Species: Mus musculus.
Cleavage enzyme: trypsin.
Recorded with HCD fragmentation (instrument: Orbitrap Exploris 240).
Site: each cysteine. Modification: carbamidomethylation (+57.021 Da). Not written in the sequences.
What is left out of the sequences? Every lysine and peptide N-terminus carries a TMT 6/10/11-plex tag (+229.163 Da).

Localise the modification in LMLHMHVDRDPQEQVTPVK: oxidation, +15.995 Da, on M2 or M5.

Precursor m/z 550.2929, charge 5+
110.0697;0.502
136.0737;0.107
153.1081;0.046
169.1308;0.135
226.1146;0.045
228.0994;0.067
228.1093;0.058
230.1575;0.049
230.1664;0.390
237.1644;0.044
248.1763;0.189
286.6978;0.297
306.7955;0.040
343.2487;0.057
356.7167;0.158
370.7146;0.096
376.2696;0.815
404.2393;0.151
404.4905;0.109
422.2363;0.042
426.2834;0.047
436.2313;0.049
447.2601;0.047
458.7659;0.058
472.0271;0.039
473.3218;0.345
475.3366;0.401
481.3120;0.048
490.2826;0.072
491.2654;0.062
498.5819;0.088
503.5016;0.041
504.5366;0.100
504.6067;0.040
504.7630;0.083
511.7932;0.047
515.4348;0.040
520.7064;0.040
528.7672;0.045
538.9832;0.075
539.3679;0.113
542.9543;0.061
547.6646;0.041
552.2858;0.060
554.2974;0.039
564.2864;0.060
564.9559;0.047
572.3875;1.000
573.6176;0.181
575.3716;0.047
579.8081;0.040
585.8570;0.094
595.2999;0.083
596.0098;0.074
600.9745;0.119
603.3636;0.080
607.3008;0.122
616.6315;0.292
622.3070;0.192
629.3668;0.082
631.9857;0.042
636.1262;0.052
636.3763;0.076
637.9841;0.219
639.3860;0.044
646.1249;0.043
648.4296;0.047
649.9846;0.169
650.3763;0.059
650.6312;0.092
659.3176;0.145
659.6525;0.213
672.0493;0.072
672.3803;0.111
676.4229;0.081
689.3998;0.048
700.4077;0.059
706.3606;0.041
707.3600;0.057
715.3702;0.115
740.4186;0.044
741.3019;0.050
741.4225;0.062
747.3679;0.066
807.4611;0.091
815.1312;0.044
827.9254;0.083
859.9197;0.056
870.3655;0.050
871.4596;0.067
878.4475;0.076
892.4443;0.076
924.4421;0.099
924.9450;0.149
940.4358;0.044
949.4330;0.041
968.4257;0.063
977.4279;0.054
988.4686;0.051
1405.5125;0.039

Judged by b(4) 2+ at 370.7146, b(2) at 490.2826 and b(3) at 603.3636, the fit is to M2 and not to M5. The site is M2: LM[Oxidation]LHMHVDRDPQEQVTPVK.

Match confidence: very high
Labelled peaks:
mz,ion
110.0697,immonium H
226.1146,PQ internal
230.1664,tag ion
286.6978,y(3) 2+
343.2487,b(1)
370.7146,b(4) 2+
376.2696,y(1)
426.2834,b(2)-CH4SO
436.2313,b(5) 2+
475.3366,y(2)
490.2826,b(2)
498.5819,b(10) 3+
504.7630,b(6) 2+
539.3679,b(3)-CH4SO
554.2974,b(7) 2+
572.3875,y(3)
573.6176,b(12) 3+
575.3716,a(3)
603.3636,b(3)
616.6315,b(13) 3+
659.3176,b(14) 3+
659.6525,b(14) 3+ iso1
676.4229,b(4)-CH4SO
740.4186,b(4)
747.3679,b(10) 2+
807.4611,b(5)-CH4SO
859.9197,b(12) 2+
871.4596,b(5)
924.4421,b(13) 2+
924.9450,b(13) 2+ iso1
988.4686,b(14) 2+